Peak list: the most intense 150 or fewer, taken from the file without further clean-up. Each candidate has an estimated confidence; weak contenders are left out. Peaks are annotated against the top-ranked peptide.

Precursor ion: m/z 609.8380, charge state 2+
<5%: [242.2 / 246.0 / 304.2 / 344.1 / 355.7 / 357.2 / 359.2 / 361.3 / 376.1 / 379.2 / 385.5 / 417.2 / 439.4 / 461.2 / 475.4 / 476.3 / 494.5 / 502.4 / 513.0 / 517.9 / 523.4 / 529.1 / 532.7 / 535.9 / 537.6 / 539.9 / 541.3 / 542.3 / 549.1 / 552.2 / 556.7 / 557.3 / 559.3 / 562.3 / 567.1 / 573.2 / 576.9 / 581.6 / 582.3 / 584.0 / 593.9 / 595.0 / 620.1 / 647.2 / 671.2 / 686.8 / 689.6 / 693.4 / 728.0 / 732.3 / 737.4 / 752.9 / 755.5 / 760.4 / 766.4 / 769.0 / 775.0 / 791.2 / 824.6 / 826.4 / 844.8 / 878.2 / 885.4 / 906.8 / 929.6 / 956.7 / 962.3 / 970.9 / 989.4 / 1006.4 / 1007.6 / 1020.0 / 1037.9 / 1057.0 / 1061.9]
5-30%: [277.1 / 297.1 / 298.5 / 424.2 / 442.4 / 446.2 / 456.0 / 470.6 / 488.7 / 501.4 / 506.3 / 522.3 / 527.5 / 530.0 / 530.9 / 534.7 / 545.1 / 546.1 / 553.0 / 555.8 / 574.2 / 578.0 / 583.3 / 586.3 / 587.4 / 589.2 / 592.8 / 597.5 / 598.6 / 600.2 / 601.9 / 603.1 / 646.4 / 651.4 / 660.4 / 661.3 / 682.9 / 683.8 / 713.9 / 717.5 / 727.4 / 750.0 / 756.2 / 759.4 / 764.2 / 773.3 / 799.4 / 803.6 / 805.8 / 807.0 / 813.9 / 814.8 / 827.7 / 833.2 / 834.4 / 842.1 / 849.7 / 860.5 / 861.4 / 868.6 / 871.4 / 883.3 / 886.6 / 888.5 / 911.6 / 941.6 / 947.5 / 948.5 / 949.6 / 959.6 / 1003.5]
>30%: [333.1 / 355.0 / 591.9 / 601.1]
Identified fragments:
246.0: y2 +AR
333.1: y3 +S
446.2: y4 +L
660.4: y6 +DV
759.4: y7 +V
860.5: y8 +T
947.5: y9 +S
530.9: y10²⁺ +L
574.2: y11²⁺ +S
359.2: b4
559.3: b6 +TV
773.3: b8 +DV
886.6: b9 +L
541.3: b6-H2O
601.1: parent-H2O²⁺
760.4: y7 iso1
861.4: y8 iso1
Peptide matches:
- ASLSTVDVLSAR [confident]
Modifications: none
Elemental formula: C51H91N15O19
Error: -0.1 ppm
Matched intensity: 23%
Bonds covered: 9 of 11
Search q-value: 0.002
Protein: H(+)-exporting diphosphatase (KP509_28G011100, A0A8T2RB99)
Protein positions: 555-566
Residues the ladder does not order: D7-V8, A11-R12

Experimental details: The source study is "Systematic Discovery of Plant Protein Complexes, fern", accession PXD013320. In terms of species, the sample is from Ceratopteris richardii. The proteins had been digested by trypsin. The data come from Orbitrap Fusion. Fragment masses are of low resolution, good to about 0.5 m/z.